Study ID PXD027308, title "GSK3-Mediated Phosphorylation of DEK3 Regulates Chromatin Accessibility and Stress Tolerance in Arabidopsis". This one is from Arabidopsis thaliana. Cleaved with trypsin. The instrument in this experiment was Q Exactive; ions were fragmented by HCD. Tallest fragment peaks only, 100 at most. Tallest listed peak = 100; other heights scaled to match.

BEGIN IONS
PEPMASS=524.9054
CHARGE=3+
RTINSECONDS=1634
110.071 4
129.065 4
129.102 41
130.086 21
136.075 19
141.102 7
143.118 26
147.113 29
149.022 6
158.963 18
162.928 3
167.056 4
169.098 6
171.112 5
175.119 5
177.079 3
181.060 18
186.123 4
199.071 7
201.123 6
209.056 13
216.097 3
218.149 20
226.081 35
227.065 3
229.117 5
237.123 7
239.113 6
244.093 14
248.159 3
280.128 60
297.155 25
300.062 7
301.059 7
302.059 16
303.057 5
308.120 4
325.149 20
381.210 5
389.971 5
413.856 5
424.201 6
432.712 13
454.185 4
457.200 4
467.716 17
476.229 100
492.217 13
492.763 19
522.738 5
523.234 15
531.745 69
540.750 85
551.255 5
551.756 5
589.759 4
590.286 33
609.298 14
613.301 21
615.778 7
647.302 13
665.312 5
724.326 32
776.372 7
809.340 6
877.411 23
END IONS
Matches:
* ENVESK[Hex]DNNYAK (moderate)
Peak identities: {"y1-18": 129.102, "y1-17": 130.086, "immonium Y": 136.075, "y1": 147.113, "y2-17": 201.123, "a2": 216.097, "y2": 218.149, "b2-18": 226.081, "b2-17": 227.065, "b2": 244.093, "b3-18": 325.149, "y3": 381.210, "y8^2": 551.255, "y8^2 M+1": 551.756, "y5": 609.298, "y9^2": 615.778, "y10^2": 665.312, "y6": 724.326}